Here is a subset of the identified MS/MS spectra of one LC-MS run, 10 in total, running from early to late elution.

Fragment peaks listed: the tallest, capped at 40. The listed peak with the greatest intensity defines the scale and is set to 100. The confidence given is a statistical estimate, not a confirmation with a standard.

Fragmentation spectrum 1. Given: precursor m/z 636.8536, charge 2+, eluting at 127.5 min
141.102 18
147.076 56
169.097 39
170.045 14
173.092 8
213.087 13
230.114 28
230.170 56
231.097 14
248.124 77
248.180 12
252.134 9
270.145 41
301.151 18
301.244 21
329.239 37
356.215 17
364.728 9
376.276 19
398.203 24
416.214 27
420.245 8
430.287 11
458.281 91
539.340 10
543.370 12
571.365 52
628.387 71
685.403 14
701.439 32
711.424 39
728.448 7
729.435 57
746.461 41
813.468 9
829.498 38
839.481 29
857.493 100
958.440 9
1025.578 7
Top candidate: (tmt)-VELGTQPATQ 99%
Mods: a TMT 6/10/11-plex tag on the N-terminus
Theoretical neutral mass: 1271.6924 Da
Cleavages seen: 8 of 9
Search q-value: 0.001
Source protein: Apolipoprotein A-II (APOA2, P02652)
Taxon: Homo sapiens
Precursor neutral mass: 1271.693 Da
Stretches of unproven order: P7-A8
Labelled peaks: int(PA-28) 141.102, y_1 147.076, int(PA) 169.097, int(AT) 173.092, y_2-18 230.114, cleaved tag 230.170, y_2-17 231.097, y_2 248.124, int(PAT-18) 252.134, int(PAT) 270.145, y_3-18 301.151, a_1 301.244, b_1 329.239, y_4-18 398.203, y_4 416.214, a_2 430.287, b_2 458.281, a_3 543.370, b_3 571.365, b_4 628.387, a_5 701.439, b_5-18 711.424, b_5 729.435, a_6 829.498, b_6-18 839.481, b_6 857.493, b_8 1025.578

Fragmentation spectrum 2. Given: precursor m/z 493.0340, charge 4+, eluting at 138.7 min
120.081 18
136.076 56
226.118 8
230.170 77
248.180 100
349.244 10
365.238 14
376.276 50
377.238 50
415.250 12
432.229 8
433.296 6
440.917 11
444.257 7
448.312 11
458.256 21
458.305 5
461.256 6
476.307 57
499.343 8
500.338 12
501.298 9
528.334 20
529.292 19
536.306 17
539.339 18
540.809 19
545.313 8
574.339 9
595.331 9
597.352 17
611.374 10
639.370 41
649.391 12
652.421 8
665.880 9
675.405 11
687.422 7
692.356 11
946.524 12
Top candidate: (tmt)-NNAYLAQSPQLYK(tmt) as its M+1 isotope 90%
Mods: a TMT 6/10/11-plex tag on the N-terminus and a TMT 6/10/11-plex tag on K13
Theoretical neutral mass: 1967.0882 Da
Cleavages seen: 6 of 12
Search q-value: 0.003
Source protein: Aspartate--tRNA ligase, cytoplasmic (DARS1, P14868)
Taxon: Homo sapiens
Precursor neutral mass: 1968.107 Da (M+1 peak)
Stretches of unproven order: N1-N2, L5-Q10
Labelled peaks: immonium Y 136.076, cleaved tag 230.170, y_1 376.276, b_2 458.256, a_3 501.298, b_3 529.292, y_2 539.339, y_3 652.421, b_4 692.356

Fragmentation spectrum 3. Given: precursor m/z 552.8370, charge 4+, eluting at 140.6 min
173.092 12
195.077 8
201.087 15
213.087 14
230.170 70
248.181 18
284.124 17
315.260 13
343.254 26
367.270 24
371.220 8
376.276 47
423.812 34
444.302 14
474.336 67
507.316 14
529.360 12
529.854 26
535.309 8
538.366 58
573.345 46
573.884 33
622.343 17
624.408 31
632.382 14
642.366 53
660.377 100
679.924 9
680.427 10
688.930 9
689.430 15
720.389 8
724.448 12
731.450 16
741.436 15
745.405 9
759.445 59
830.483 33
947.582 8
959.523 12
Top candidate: (tmt)-ITESVAETAQTIK(tmt)K(tmt) as its M+2 isotope 99%
Mods: a TMT 6/10/11-plex tag on the N-terminus, a TMT 6/10/11-plex tag on K13 and a TMT 6/10/11-plex tag on K14
Theoretical neutral mass: 2205.3189 Da
Cleavages seen: 13 of 13
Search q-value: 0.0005
Source protein: Synapse-associated protein 1 (SYAP1, Q96A49)
Taxon: Homo sapiens
Precursor neutral mass: 2207.319 Da (M+2 peak)
Stretches of unproven order: none
Labelled peaks: int(TA) 173.092, int(AE) 201.087, cleaved tag 230.170, a_1 315.260, b_1 343.254, y_2^2+ 367.270, y_1 376.276, y_3^2+ 423.812, b_2 444.302, y_4^2+ 474.336, y_5-18^2+ 529.360, y_5-17^2+ 529.854, y_5^2+ 538.366, b_3 573.345, y_6^2+ 573.884, y_7^2+ 624.408, a_4 632.382, b_4-18 642.366, b_4 660.377, y_8-18^2+ 679.924, y_8-18^2+ 13C 680.427, y_8^2+ 688.930, y_8^2+ 13C 689.430, y_9^2+ 724.448, a_5 731.450, b_5-18 741.436, b_5 759.445, b_6 830.483, b_7 959.523

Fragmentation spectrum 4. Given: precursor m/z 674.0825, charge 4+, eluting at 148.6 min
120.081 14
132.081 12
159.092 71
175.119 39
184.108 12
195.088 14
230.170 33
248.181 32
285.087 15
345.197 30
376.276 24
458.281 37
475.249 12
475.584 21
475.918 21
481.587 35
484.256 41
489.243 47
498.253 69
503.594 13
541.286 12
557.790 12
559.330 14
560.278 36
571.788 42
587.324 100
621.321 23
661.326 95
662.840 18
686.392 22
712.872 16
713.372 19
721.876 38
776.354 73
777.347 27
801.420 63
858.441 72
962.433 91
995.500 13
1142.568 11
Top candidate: (tmt)-DLEVDGHFVTM(ox)QIWDTAGQER as its M+1 isotope 90%
Mods: a TMT 6/10/11-plex tag on the N-terminus and oxidation on M11
Theoretical neutral mass: 2691.2802 Da
Cleavages seen: 15 of 20
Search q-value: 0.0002
Source protein: Ras-related protein Rab-9A (RAB9A, P51151)
Taxon: Homo sapiens
Precursor neutral mass: 2692.301 Da (M+1 peak)
Stretches of unproven order: T10-I13, G18-E20
Labelled peaks: immonium F 120.081, immonium W 159.092, y_1 175.119, int(GH) 195.088, cleaved tag 230.170, b_1 345.197, b_2 458.281, y_4 489.243, b_7^2+ 498.253, a_3 559.330, y_5 560.278, b_8^2+ 571.788, b_3 587.324, b_9^2+ 621.321, y_6 661.326, b_10-18^2+ 662.840, b_4 686.392, y_7 776.354, b_5 801.420, b_6 858.441, y_8 962.433, b_7 995.500, b_8 1142.568

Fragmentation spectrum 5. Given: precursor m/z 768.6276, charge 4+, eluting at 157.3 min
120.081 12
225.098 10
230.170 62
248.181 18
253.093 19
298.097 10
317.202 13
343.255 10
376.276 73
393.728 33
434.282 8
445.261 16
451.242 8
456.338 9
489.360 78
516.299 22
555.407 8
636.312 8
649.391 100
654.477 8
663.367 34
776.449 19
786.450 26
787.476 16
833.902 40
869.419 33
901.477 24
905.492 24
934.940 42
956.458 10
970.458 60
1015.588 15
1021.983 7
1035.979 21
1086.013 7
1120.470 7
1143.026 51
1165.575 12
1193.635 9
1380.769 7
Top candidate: (tmt)-SQAFIEMETREDAMAMVDHC(cam)LK(tmt) as its M+1 isotope 99%
Mods: a TMT 6/10/11-plex tag on the N-terminus, carbamidomethylation on C20 and a TMT 6/10/11-plex tag on K22
Theoretical neutral mass: 3069.4798 Da
Cleavages seen: 17 of 21
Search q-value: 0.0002
Source protein: Matrin-3 (MATR3, P43243)
Taxon: Homo sapiens
Precursor neutral mass: 3070.481 Da (M+1 peak)
Stretches of unproven order: M7-E8, T9-D12
Labelled peaks: immonium F 120.081, int(DH-28) 225.098, cleaved tag 230.170, int(DH) 253.093, int(HC(cam)) 298.097, b_1 317.202, y_1 376.276, y_4^2+ 393.728, b_2 445.261, y_5^2+ 451.242, y_2 489.360, b_3 516.299, y_3 649.391, b_4 663.367, b_5 776.449, y_4 786.450, b_12^2+ 833.902, b_13^2+ 869.419, y_5 901.477, b_6 905.492, b_14^2+ 934.940, b_15^2+ 970.458, b_16^2+ 1035.979, b_18^2+ 1143.026, b_8 1165.575

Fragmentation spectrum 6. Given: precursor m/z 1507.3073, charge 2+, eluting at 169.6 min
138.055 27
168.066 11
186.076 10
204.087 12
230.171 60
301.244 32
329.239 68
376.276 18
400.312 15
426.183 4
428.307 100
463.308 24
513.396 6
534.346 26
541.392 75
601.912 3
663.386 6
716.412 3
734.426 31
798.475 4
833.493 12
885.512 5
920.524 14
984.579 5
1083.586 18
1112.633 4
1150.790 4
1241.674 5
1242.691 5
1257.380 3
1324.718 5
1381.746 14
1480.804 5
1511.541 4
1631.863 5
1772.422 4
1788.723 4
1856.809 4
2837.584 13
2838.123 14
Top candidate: (tmt)-VVLPC(cam)SVQEYQVGQLYSVAEASK(tmt) as its M+1 isotope 99%
Mods: a TMT 6/10/11-plex tag on the N-terminus, carbamidomethylation on C5 and a TMT 6/10/11-plex tag on K23
Theoretical neutral mass: 3011.6044 Da
Cleavages seen: 18 of 22
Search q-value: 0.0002
Source protein: Phosphatidylinositol transfer protein beta isoform (PITPNB, P48739)
Taxon: Homo sapiens
Precursor neutral mass: 3012.600 Da (M+1 peak)
Stretches of unproven order: P4-C5, Y10-V12, Q14-L15
Labelled peaks: cleaved tag 230.171, a_1 301.244, b_1 329.239, y_1 376.276, a_2 400.312, b_2 428.307, y_2 463.308, a_3 513.396, y_3 534.346, b_3 541.392, y_4 663.386, y_5-18 716.412, y_5 734.426, b_5 798.475, y_6 833.493, b_6 885.512, y_7 920.524, b_7 984.579, y_8 1083.586, b_8 1112.633, b_9 1241.674, y_10 1324.718, y_11 1381.746, b_12 1631.863

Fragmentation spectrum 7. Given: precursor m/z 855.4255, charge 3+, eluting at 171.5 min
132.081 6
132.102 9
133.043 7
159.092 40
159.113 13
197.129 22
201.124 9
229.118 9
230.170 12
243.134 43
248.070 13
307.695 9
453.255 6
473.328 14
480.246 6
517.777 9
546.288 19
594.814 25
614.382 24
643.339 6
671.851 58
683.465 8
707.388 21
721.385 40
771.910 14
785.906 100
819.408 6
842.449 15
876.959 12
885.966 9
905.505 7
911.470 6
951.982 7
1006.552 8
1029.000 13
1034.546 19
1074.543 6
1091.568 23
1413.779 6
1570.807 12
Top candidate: (tmt)-RLDYQEGPPGVEISC(cam)WSVEL as its M+1 isotope 99%
Mods: a TMT 6/10/11-plex tag on the N-terminus and carbamidomethylation on C15
Theoretical neutral mass: 2562.2627 Da
Cleavages seen: 12 of 19
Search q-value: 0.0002
Source protein: Inter-alpha-trypsin inhibitor heavy chain H4 (ITIH4, Q14624)
Taxon: Homo sapiens
Precursor neutral mass: 2563.255 Da (M+1 peak)
Stretches of unproven order: R1-D3, Y4-Q5, C15-E19
Labelled peaks: y_1 132.102, immonium C(cam) 133.043, immonium W 159.092, int(IS) 201.124, int(LD) 229.118, cleaved tag 230.170, y_2-18 243.134, int(SC(cam)) 248.070, b_3^2+ 307.695, b_5^2+ 453.255, int(PPGVE) 480.246, b_6^2+ 517.777, b_7^2+ 546.288, b_8^2+ 594.814, b_3 614.382, b_9^2+ 643.339, b_10^2+ 671.851, b_11^2+ 721.385, b_12^2+ 785.906, b_13^2+ 842.449, b_14-18^2+ 876.959, b_14^2+ 885.966, b_5 905.505, a_6 1006.552, b_6 1034.546, b_7-17 1074.543, b_7 1091.568, b_12 1570.807

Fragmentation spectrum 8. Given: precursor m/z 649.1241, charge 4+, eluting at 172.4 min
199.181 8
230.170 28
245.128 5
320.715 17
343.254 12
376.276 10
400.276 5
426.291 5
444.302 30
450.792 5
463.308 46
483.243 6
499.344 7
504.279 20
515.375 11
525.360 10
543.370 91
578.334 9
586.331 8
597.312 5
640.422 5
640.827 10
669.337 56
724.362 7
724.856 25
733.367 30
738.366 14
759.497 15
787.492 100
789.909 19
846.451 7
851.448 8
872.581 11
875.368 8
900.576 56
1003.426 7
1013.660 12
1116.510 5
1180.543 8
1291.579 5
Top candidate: (tmt)-LTVPFLLLQGSADRLC(cam)DSK(tmt) as its M+2 isotope 99%
Mods: a TMT 6/10/11-plex tag on the N-terminus, carbamidomethylation on C16 and a TMT 6/10/11-plex tag on K19
Theoretical neutral mass: 2590.4558 Da
Cleavages seen: 17 of 18
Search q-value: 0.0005
Source protein: Monoglyceride lipase (MGLL, Q99685)
Taxon: Homo sapiens
Precursor neutral mass: 2592.467 Da (M+2 peak)
Stretches of unproven order: A12-D13
Labelled peaks: cleaved tag 230.170, int(PF) 245.128, b_1 343.254, y_1 376.276, b_2-18 426.291, b_2 444.302, y_2 463.308, y_6^2+ 504.279, a_3 515.375, b_3-18 525.360, b_3 543.370, y_3 578.334, y_8^2+ 597.312, b_4 640.422, y_9^2+ 640.827, y_10^2+ 669.337, y_11-18^2+ 724.362, y_11-17^2+ 724.856, y_11^2+ 733.367, y_4 738.366, a_5 759.497, b_5 787.492, y_12^2+ 789.909, y_13^2+ 846.451, y_5 851.448, a_6 872.581, b_6 900.576, b_7 1013.660

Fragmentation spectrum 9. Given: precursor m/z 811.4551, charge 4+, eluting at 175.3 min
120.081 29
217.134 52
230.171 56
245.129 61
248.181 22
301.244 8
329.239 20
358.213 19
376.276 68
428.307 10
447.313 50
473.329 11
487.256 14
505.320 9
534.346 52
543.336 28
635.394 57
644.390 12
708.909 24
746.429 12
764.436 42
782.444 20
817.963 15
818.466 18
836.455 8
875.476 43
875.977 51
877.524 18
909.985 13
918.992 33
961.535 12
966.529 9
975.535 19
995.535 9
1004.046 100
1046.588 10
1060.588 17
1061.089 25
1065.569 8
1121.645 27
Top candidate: (tmt)-VVDNTTAK(tmt)EFADSLGIPFLETSAK(tmt) as its M+2 isotope 99%
Mods: a TMT 6/10/11-plex tag on the N-terminus, a TMT 6/10/11-plex tag on K8 and a TMT 6/10/11-plex tag on K24
Theoretical neutral mass: 3239.7898 Da
Cleavages seen: 18 of 23
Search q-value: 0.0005
Precursor neutral mass: 3241.791 Da (M+2 peak)
Stretches of unproven order: N4-K8, P17-F18
Labelled peaks: immonium F 120.081, int(PF-28) 217.134, cleaved tag 230.171, int(PF) 245.129, a_1 301.244, b_1 329.239, int(IPF) 358.213, y_1 376.276, b_2 428.307, y_2 447.313, int(PFLE) 487.256, y_3 534.346, b_3 543.336, y_4 635.394, b_8^2+ 644.390, b_9^2+ 708.909, y_5 764.436, b_10^2+ 782.444, b_11^2+ 817.963, b_11^2+ 13C 818.466, b_12^2+ 875.476, b_12^2+ 13C 875.977, y_6 877.524, b_13-18^2+ 909.985, b_13^2+ 918.992, b_14-18^2+ 966.529, b_14^2+ 975.535, b_15-17^2+ 995.535, b_15^2+ 1004.046, b_16^2+ 1060.588, b_16^2+ 13C 1061.089, y_8 1121.645

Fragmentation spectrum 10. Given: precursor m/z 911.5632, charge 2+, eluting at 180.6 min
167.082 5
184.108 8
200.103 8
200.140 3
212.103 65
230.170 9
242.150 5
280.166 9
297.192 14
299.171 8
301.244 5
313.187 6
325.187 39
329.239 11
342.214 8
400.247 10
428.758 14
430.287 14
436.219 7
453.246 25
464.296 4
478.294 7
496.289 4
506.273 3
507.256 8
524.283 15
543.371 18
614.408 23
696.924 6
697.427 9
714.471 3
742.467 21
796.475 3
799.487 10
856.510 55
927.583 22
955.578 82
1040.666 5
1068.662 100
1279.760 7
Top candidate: (tmt)-VTIAQGGVLPNIQAVL 90%
Mods: a TMT 6/10/11-plex tag on the N-terminus
Theoretical neutral mass: 1821.0927 Da
Cleavages seen: 10 of 15
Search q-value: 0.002
Precursor neutral mass: 1821.112 Da
Stretches of unproven order: P10-N11, I12-L16
Labelled peaks: int(PN-28) 184.108, int(AQ) 200.103, int(PN) 212.103, cleaved tag 230.170, int(IQ) 242.150, int(QAV) 299.171, a_1 301.244, int(IAQ) 313.187, int(LPN) 325.187, b_1 329.239, b_2 430.287, int(PNIQ) 453.246, int(PNIQA) 524.283, b_3 543.371, b_4 614.408, a_5 714.471, b_5 742.467, b_6 799.487, b_7 856.510, a_8 927.583, b_8 955.578, a_9 1040.666, b_9 1068.662, b_11 1279.760

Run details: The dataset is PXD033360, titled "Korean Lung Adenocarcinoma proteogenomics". The biological material was derived from Homo sapiens. Experimental condition: material: lung tissue; clinical group: never-smoker lung adenocarcinoma without EGFR or ALK alteration; extract: tryptic peptides, high-pH reversed-phase fraction, global proteome; fraction: 7. Proteolysis: trypsin. Instrument: Q Exactive, HCD.